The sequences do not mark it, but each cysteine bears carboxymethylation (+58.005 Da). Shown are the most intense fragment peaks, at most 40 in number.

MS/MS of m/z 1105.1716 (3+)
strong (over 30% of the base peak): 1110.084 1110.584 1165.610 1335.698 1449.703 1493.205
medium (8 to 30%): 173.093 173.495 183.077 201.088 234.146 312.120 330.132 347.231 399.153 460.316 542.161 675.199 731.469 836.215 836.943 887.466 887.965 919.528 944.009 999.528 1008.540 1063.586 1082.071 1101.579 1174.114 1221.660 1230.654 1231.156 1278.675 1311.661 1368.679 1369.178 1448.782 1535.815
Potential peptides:
1. EAESCDCLQGFQLTHSLGGGTGSGMGTLLISK | 0.99
Modifications: only the fixed ones | Theoretical neutral mass: 3312.4948 Da | Bond coverage: 20 of 31 | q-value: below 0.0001 | Observed mass: 3312.493 Da
Assignments:
173.09	a2+
183.08	b2-H2O+
201.09	b2+
234.15	y2+
312.12	b3-H2O+
330.13	b3+
347.23	y3+
399.15	b4-H2O+
460.32	y4+
675.20	b6-H2O+
731.47	y7+
836.22	b7-H2O+
836.94	y18++
887.47	y19++
887.97	y19++ 13C
919.53	y9+
944.01	y20++
999.53	y21-NH3++
1063.59	y11+
1101.58	y23-NH3++
1110.08	y23++
1110.58	y23++ 13C
1174.11	y24++
1221.66	y13+
1230.65	y25++
1231.16	y25++ 13C
1278.68	y14+
1335.70	y15+
1368.68	y27++
1369.18	y27++ 13C
1448.78	y16+
1535.82	y17+

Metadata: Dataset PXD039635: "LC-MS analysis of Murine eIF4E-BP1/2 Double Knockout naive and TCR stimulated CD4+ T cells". The analysed material came from Mus musculus. The sample: material: CD4+ T cells. The protease here was trypsin. Instrument: Orbitrap Fusion.